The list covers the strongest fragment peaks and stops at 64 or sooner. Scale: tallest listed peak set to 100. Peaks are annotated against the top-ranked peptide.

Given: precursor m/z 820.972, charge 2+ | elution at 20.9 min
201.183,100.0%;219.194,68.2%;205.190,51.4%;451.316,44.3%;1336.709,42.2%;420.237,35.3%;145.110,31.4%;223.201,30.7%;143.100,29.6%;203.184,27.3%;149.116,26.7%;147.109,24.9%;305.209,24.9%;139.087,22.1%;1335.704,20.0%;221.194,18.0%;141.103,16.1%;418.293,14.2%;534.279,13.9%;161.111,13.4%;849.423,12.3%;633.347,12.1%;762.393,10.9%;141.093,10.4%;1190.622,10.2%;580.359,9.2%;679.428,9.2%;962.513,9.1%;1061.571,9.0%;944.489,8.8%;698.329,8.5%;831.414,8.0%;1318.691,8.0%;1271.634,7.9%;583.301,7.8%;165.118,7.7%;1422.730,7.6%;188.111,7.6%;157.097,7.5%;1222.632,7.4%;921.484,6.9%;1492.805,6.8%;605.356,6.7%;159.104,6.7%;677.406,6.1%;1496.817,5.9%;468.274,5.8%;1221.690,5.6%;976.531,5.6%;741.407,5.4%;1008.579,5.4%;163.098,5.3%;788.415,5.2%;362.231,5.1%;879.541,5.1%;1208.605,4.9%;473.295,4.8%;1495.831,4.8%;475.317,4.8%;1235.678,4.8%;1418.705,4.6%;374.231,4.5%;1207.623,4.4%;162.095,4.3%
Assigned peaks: 451.316 [y1 +K(+304.21)]; 580.359 [y2 +E]; 679.428 [y3 +V]; 879.541 [y5 +SI]; 1008.579 [y6 +E]; 1221.690 [y8 +NV]; 420.237 [b1 +(+304.21)-D]; 534.279 [b2 +N]; 633.347 [b3 +V]; 762.393 [b4 +E]; 849.423 [b5 +S]; 962.513 [b6 +I]; 1061.571 [b7 +V]; 1190.622 [b8 +E]; 831.414 [b5-H2O]; 944.489 [b6-H2O]; 605.356 [a3]; 305.209 [whole tag]
Putative peptide: (+304.21)-DNVESIVEK(+304.21), 99%
Molecular formula: C57[13C]14H121N17[15N]2O24
Calculated monoisotopic mass: 1639.9242 Da
Matched intensity: 25%
Cleavages seen: 8 of 8
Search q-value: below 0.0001
Protein: Apolipoprotein Eb (A0A3Q1F5C2)
Order not shown by the fragments: none

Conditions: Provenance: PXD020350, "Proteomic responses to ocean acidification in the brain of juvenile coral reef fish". Origin (species): Acanthochromis polyacanthus. Sample conditions: material: whole brain; time: juvenile, 5 weeks old; extract: protein, tryptic peptides, SCX fractionated; mixed channels: control and elevated CO2 (short-term, long-term, inter-generational) for sensitive and tolerant parental phenotypes. Cleavage enzyme: trypsin. Measured on Q Exactive HF.